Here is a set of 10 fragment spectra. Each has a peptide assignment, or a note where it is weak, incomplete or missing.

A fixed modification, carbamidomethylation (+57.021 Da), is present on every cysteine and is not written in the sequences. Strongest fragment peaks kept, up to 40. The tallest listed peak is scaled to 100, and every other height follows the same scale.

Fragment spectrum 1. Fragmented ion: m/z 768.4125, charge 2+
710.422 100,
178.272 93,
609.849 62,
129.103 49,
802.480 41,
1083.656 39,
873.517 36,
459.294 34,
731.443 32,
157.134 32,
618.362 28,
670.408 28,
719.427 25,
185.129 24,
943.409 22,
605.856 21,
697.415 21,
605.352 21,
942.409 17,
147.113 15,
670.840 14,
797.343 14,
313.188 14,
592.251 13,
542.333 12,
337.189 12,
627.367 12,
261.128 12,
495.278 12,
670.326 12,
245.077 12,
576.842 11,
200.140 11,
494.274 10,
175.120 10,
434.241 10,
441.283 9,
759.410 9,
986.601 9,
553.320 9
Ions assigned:
mz,ion
129.103,y1-18
147.113,y1
157.134,a2
185.129,b2
313.188,internal-SKP
441.283,y4-18
459.294,y4
542.333,y11^2+
576.842,y12-98^2+
627.367,y13-98^2+
719.427,precursor-98^2+
731.443,y7
759.410,precursor-18^2+
802.480,y8
873.517,y9
986.601,y10
1083.656,y11
Possible sequences:
1) AITS(ph)PLAAGSKPSKK 95%
Formula: C64H115N18O23P; Neutral mass: 1534.810 Da; Stretches of unproven order: A1-I2, T3-S4, G9-K11, P12-K14

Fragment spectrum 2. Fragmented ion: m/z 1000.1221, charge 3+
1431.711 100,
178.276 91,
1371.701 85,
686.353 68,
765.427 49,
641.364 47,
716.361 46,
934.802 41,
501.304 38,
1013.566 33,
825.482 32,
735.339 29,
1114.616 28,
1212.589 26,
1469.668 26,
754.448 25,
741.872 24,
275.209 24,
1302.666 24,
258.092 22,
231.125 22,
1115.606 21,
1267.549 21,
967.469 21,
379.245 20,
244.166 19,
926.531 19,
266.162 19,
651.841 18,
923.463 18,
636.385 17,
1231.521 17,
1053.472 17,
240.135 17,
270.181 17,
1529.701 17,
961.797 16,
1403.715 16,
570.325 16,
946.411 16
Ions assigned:
mz,ion
258.092,internal-PC
266.162,b2
275.209,y2
379.245,b3
501.304,y4
570.325,y5-98
636.385,b5
641.364,y6-98
651.841,b11-98^2+
686.353,y13-98^2+
716.361,b12-98^2+
735.339,y13^2+
754.448,y7-98
765.427,b6
825.482,y8-98
923.463,y8
926.531,y9-98
967.469,precursor-98^3+
1013.566,y10-98
1114.616,y11-98
1115.606,y11-98 13C
1212.589,y11
1302.666,b11-98
1371.701,y13-98
1431.711,b12-98
1469.668,y13
1529.701,b12
Possible sequences:
1) KHIKEEPLS(ph)EEEPCTSTAIAS(ph)PEKK 99%
Formula: C121H202N32O50P2S; Neutral mass: 2997.344 Da; Stretches of unproven order: K1-H2, K4-E5, P7-E12, P13-C14, T15-T17, A18-S21, P22-E23

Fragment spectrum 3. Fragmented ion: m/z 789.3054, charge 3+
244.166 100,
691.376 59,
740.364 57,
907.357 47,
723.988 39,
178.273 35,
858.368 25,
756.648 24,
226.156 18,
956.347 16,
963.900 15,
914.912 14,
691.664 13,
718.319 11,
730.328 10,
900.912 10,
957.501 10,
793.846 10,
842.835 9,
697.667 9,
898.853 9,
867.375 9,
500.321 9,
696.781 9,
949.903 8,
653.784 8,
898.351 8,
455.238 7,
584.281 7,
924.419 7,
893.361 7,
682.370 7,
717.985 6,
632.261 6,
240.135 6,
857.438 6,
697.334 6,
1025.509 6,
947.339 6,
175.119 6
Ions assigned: nothing assigned
Possible sequences: no peptide assigned
Neutral mass: 2364.894 Da

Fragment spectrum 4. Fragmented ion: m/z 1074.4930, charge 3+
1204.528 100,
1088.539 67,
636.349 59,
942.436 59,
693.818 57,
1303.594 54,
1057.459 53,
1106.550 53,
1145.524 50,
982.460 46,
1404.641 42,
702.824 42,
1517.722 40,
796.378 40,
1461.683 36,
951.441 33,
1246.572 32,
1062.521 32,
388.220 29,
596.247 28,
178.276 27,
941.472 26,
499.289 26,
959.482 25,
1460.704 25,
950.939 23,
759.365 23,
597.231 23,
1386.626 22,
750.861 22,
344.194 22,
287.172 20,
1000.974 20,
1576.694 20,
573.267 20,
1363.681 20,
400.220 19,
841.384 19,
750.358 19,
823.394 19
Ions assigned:
mz,ion
287.172,y3-98
388.220,y4-98
400.220,b4
499.289,b5
573.267,b9^2+
596.247,y5-18
597.231,y5-17
636.349,b6
693.818,b12-18^2+
702.824,b12^2+
750.358,b13-18^2+
750.861,b13-18^2+ 13C
759.365,b13^2+
796.378,b7
823.394,b14^2+
841.384,y7
942.436,y8
950.939,b17-18^2+
951.441,b17-18^2+ 13C
959.482,y9-98
982.460,b8
1000.974,b18-17^2+
1057.459,y9
1106.550,y10-98
1145.524,b9
1204.528,y10
1246.572,b10
1303.594,b11
1363.681,y13-98
1386.626,b12-18
1404.641,b12
1517.722,b13
1576.694,y14
Possible sequences:
1) KGDVVHCWYTGTLQDGTVFDTNIQTS(ph)AK 90%
2) KGDVVHCWYTGTLQDGTVFDTNIQT(ph)SAK 5%
Localization is not certain.
Formula: C137H210N37O49PS; Neutral mass: 3220.457 Da; Stretches of unproven order: K1-V4, D15-V18, N22-K28

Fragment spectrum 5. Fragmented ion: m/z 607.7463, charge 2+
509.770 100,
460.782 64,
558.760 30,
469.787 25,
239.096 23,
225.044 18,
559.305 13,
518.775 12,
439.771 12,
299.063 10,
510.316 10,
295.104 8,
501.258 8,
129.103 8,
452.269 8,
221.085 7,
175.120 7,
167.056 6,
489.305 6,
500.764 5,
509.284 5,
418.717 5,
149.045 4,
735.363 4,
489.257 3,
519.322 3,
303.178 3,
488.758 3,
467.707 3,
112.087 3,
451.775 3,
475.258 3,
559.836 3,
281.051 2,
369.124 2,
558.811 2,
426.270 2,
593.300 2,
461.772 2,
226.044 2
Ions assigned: nothing assigned
Possible sequences: no peptide assigned
Neutral mass: 1213.478 Da

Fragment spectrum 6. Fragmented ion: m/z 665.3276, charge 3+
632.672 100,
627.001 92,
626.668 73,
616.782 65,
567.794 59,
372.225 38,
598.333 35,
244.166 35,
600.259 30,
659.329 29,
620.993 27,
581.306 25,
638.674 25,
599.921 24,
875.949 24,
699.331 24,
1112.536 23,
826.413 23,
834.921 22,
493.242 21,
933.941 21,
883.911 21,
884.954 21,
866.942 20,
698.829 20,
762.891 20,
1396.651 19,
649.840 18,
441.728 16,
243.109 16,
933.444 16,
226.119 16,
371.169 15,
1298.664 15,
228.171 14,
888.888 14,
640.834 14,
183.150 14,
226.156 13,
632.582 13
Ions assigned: nothing assigned
Possible sequences: no peptide assigned
Neutral mass: 1992.961 Da

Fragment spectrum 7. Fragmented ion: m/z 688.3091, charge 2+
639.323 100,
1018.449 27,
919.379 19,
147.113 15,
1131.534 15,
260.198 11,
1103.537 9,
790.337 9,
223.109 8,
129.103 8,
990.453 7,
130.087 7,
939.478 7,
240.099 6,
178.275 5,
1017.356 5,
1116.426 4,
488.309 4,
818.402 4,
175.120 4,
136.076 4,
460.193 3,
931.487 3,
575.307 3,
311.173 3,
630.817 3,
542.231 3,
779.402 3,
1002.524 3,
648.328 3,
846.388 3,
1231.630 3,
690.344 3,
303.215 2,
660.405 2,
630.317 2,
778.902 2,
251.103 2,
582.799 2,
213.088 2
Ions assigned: nothing assigned
Possible sequences: unidentified
Neutral mass: 1374.604 Da

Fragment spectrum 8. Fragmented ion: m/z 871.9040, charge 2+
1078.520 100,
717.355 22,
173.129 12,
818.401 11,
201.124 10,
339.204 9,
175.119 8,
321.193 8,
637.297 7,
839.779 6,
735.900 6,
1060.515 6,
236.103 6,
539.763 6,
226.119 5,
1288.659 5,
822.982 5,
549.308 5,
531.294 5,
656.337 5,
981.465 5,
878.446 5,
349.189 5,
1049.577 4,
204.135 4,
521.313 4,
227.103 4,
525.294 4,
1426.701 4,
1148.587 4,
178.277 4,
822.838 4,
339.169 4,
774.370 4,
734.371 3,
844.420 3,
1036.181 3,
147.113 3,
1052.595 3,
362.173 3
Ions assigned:
mz,ion
173.129,a2
175.119,y1
201.124,b2
362.173,internal-PYT
539.763,y10^2+
717.355,y7
818.401,y8
981.465,y9
1060.515,y10-18
1078.520,y10
1288.659,y12
Possible sequences:
1) TVSS(ph)PIPYTPSPSSSR 80%
2) TVS(ph)SPIPYTPSPSSSR 15%
Localization is not certain.
Neutral mass: 1741.793 Da

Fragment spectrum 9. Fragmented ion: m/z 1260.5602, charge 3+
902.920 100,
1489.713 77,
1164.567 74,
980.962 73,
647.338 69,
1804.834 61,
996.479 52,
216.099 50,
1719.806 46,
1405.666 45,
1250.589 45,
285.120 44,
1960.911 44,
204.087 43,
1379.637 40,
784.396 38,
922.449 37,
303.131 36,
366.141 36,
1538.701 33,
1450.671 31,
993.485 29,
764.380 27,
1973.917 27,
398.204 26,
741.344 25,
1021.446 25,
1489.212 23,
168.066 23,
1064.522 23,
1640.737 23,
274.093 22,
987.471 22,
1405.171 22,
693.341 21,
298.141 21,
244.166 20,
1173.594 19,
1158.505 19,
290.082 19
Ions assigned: nothing assigned
Possible sequences: unassigned
Neutral mass: 3778.659 Da

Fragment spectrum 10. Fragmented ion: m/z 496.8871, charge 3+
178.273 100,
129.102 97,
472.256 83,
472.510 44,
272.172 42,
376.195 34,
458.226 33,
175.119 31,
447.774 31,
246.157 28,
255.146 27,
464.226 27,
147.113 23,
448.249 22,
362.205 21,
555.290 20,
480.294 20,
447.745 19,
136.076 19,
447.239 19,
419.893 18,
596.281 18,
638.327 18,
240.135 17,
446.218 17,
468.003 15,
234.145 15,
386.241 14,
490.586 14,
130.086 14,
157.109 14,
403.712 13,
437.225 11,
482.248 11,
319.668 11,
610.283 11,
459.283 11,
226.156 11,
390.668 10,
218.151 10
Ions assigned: nothing assigned
Possible sequences: not identified
Neutral mass: 1487.639 Da

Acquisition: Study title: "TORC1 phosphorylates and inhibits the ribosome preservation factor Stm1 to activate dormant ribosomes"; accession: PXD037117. Species in the dataset: Saccharomyces cerevisiae and Homo sapiens. The peptides were measured on Orbitrap Fusion Lumos.